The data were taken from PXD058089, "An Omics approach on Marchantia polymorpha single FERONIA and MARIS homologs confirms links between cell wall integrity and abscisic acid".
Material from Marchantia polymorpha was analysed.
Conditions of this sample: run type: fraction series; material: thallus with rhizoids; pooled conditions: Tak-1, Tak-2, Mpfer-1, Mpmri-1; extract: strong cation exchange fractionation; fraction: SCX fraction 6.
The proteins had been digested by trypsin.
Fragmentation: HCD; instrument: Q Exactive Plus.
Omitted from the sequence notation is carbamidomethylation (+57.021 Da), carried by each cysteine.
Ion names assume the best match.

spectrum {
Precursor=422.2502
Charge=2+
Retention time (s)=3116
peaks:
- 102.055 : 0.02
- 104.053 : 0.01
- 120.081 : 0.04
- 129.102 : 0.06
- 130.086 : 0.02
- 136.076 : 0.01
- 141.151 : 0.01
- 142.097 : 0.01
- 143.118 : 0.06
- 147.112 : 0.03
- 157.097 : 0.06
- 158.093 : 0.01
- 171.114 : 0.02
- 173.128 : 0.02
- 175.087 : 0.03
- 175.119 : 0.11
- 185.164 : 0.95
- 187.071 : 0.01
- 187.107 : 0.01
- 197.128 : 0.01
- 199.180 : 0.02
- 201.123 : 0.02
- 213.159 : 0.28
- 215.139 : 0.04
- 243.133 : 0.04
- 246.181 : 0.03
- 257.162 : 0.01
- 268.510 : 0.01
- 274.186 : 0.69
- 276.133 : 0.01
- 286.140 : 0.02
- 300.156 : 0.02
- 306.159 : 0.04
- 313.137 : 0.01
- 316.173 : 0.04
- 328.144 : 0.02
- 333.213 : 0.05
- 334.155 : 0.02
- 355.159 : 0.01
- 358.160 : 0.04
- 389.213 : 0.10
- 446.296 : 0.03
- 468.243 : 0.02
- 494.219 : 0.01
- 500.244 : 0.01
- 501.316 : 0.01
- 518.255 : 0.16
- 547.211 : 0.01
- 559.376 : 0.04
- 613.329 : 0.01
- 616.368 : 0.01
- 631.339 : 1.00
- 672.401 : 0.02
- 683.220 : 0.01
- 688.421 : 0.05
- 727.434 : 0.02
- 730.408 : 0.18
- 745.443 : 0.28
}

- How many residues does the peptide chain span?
  7 residues in total.

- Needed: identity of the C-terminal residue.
  The residue is arginine (R).

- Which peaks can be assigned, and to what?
  102.055 [imm(E)] | 158.093 [y1-NH3] | 175.119 [y1] | 185.164 [a2] | 213.159 [b2] | 215.139 [int. LE-CO] | 243.133 [int. LE] | 257.162 [y2-NH3] | 274.186 [y2] | 316.173 [y5++] | 358.160 [int. LED] | 389.213 [y3] | 500.244 [y4-H2O] | 518.255 [y4] | 613.329 [y5-H2O] | 631.339 [y5] | 730.408 [y6]

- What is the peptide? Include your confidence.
  LVLEDVR - confident
Probable second peptide in the scan: VGELLSVK [z=2] - 147.112 [y1] | 157.097 [b2] | 246.181 [y2] | 286.140 [b3] | 333.213 [y3] | 446.296 [y4] | 559.376 [y5] | 688.421 [y6] | 745.443 [y7]